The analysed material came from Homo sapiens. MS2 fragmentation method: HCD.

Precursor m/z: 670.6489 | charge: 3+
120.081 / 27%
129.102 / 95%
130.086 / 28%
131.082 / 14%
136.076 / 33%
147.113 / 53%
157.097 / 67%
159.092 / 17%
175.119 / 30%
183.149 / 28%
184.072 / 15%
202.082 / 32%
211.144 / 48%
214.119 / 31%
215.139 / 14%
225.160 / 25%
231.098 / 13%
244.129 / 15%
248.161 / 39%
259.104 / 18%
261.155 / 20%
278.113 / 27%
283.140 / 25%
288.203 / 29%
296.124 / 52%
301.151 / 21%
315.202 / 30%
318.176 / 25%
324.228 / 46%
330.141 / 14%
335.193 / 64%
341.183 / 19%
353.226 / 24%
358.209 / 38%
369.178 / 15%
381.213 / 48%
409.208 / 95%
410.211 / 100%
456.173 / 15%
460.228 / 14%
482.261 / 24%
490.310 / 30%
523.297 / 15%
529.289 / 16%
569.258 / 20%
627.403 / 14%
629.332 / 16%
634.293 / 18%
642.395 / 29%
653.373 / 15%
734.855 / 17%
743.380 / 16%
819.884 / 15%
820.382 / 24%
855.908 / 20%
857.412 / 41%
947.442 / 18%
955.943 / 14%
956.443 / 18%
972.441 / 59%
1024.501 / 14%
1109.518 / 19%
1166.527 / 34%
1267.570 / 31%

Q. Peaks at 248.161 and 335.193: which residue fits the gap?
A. The spacing of 87.032 matches serine (S), whose residue mass is 87.032.

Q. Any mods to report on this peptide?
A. Yes. Present: deamidation on N13.

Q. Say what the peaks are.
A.
y1	147.113
y2	248.161
y3	335.193
y4	482.261
y5	629.332
y7	857.412
y8	972.441
y9	1109.518
y10	1166.527
y15++	819.884
y19++	955.943
b2	157.097
b3	214.119
b4	301.151
b9	743.380
b14	1267.570
b14++	634.293
y1-NH3	130.086
y3-H2O++	159.092
b4-H2O	283.140
a2	129.102
int. GGS-H2O	184.072
int. GGS	202.082
int. GNS	259.104
int. SAGN	330.141
immonium F	120.081
y15++ isotope	820.382
y19++ isotope	956.443

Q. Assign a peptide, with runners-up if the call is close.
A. VGGSAGNSLTGHN(+0.98)NNFFSTK, probability 90%; or VGGSAGNSLTGHNN(+0.98)NFFSTK, probability 5%

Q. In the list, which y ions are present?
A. y1, y2, y3, y4, y5, y7, y8, y9, y10, y15 and y19.

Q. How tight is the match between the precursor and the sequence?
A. Referenced to the computed m/z of 670.6486, the error is +0.5 ppm.

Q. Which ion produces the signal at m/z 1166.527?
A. The ion observed at m/z 1166.527 is y10. It represents the last 10 residues (GHNNNFFSTK), charge 1+.